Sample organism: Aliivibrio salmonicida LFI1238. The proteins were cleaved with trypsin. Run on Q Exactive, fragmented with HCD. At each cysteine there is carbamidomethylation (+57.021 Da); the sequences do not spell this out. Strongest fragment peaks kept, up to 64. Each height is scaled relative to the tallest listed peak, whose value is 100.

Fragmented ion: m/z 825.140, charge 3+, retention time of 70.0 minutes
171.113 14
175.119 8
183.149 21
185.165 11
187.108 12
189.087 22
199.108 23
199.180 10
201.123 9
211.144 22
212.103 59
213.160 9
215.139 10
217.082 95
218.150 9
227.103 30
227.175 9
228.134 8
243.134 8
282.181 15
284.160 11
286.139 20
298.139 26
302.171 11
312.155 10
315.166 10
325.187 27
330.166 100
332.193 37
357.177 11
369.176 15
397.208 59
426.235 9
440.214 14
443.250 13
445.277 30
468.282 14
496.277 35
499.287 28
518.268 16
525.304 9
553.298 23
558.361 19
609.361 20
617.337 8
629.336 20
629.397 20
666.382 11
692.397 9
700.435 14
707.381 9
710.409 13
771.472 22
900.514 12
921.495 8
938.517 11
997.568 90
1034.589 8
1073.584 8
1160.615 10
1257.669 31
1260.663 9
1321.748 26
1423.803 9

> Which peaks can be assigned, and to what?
{"330.166": "b3", "217.082": "b2", "997.568": "y10", "212.103": "int(PN)", "397.208": "int(PLAD)", "332.193": "y3", "496.277": "int(PLADV)", "227.103": "int(PE)", "445.277": "y4", "499.287": "y10²⁺", "325.187": "int(PNL)", "298.139": "int(PEA)", "1321.748": "y13", "553.298": "int(PEAAAL)", "199.108": "int(TP)", "211.144": "int(LP)", "189.087": "a2", "771.472": "y8", "183.149": "int(LP-CO)", "286.139": "int(ADV)", "609.361": "int(PLADVI)", "629.397": "y6", "558.361": "y5", "369.176": "int(PEAA)", "282.181": "int(PLA)", "171.113": "int(TP-CO)", "700.435": "y7", "440.214": "int(PEAAA)", "443.250": "b4", "900.514": "y9", "938.517": "b9", "302.171": "a3", "185.165": "int(VI-CO)", "312.155": "b3-H2O", "215.139": "int(IT)", "315.166": "y3-NH3", "199.180": "int(LL-CO)", "201.123": "y2-NH3", "213.160": "int(VI)", "218.150": "y2", "426.235": "int(ITPN)", "227.175": "int(LL)", "228.134": "int(NL)", "243.134": "int(EL)"}

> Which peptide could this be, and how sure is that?
SELLPLADVITPNLPEAAALINAK
Posterior probability: 0.99

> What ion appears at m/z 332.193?
What appears at m/z 332.193 is y3, namely the last 3 residues (NAK), charge 1+.

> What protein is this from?
hydroxymethylpyrimidine kinase (thiD, B6ERA9), residues 141 to 164.

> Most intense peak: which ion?
The peak at m/z 330.166 comes from b3, that is, the first 3 residues (SEL), charge 1+.